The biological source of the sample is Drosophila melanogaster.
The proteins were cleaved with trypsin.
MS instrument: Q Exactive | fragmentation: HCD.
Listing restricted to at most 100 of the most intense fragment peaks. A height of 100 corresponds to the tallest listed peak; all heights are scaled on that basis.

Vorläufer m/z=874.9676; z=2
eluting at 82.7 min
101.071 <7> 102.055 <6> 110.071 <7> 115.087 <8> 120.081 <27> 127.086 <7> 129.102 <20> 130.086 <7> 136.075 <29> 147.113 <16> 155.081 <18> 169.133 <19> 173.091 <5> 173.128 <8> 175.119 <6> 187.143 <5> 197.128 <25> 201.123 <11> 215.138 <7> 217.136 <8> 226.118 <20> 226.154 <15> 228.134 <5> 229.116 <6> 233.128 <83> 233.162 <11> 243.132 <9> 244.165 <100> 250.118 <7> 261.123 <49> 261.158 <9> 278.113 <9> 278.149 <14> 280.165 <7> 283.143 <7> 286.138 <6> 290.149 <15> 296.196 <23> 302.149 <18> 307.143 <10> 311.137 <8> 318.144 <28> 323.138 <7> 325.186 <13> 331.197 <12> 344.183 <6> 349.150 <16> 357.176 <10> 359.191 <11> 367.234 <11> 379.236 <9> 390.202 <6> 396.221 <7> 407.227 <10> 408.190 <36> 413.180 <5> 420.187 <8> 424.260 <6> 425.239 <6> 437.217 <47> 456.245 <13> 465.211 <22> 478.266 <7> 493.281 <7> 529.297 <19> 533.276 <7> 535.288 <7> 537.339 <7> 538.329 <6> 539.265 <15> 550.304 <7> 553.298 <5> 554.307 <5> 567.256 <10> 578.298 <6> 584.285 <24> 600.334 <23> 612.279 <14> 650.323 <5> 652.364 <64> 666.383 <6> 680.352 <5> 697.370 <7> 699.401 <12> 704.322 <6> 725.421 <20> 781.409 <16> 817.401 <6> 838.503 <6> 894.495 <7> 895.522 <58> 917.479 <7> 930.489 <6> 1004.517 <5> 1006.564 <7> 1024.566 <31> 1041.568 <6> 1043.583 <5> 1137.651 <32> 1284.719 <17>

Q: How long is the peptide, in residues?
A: 16 residues long.

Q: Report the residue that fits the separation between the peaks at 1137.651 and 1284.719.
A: The distance between the peaks is 147.068, which fits the residue mass of phenylalanine (F), 147.068.

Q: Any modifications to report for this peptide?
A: No modifications to list.

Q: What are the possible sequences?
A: FGPYFIEPVVAGLDPK - secure, 99%

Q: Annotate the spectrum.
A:
102.055  immonium E
120.081  immonium F
129.102  y1-H2O+
130.086  y1-NH3+
136.075  immonium Y
147.113  y1+
226.154  y2-H2O+
228.134  int. VAG
244.165  y2+
286.138  int. GLD
296.196  int. PVV
302.149  b3+
318.144  int. GPY
357.176  int. AGLD
359.191  y3+
367.234  int. PVVA
390.202  int. FIE
408.190  int. PYF
425.239  int. EPVV
437.217  a4+
465.211  b4+
529.297  y5+
537.339  int. PVVAGL
584.285  a5+
600.334  y6+
612.279  b5+
699.401  y7+
895.522  y9+
1024.566  y10+
1137.651  y11+
1284.719  y12+

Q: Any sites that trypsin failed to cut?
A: No, none.